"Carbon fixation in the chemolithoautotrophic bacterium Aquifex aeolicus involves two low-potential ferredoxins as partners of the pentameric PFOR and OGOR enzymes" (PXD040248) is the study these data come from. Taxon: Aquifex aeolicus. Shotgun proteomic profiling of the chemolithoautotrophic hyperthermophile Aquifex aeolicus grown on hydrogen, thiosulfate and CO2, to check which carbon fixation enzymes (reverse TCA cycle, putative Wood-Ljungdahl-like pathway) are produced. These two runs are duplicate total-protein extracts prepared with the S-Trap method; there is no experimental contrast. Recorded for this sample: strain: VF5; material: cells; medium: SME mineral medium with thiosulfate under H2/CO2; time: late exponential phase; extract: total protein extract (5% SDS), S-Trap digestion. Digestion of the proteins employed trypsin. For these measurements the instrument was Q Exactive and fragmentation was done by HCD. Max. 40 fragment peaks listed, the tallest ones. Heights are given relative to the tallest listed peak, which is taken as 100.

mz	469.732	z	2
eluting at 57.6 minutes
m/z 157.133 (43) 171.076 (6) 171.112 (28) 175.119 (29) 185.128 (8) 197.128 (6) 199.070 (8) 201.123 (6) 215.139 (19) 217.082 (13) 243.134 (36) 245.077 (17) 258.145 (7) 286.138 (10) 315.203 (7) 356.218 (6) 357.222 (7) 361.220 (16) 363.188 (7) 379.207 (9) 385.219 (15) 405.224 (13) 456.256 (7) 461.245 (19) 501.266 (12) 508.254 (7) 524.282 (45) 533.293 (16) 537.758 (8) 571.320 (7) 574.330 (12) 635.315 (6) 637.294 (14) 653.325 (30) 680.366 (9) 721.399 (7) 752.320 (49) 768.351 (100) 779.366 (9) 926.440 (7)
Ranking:
1. GLDEYSVR - 99%
PTMs: none
Monoisotopic mass: 937.4505 Da
Explained intensity: 40%
Backbone bonds with an ion: 5 of 7
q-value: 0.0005
Source protein: ATP-dependent Clp protease (clpC, O67325)
Position in protein: 125-132
Taxon: Aquifex aeolicus
Neutral mass: 937.449 Da
Specificity: one end was not made by the enzyme
Order not fixed by the main ion series: G1-L2, S6-V7
Fragment annotation:
m/z 157.133 (43)(none) 171.076 (6)(none) 171.112 (28)(b2) 175.119 (29)(y1) 185.128 (8)(none) 197.128 (6)(none) 199.070 (8)(none) 201.123 (6)(none) 215.139 (19)(none) 217.082 (13)(none) 243.134 (36)(none) 245.077 (17)(none) 258.145 (7)(a3) 286.138 (10)(b3) 315.203 (7)(none) 356.218 (6)(none) 357.222 (7)(none) 361.220 (16)(y3) 363.188 (7)(none) 379.207 (9)(none) 385.219 (15)(none) 405.224 (13)(none) 456.256 (7)(none) 461.245 (19)(none) 501.266 (12)(none) 508.254 (7)(none) 524.282 (45)(y4) 533.293 (16)(none) 537.758 (8)(none) 571.320 (7)(none) 574.330 (12)(none) 635.315 (6)(y5-H2O) 637.294 (14)(none) 653.325 (30)(y5) 680.366 (9)(none) 721.399 (7)(none) 752.320 (49)(none) 768.351 (100)(y6) 779.366 (9)(none) 926.440 (7)(none)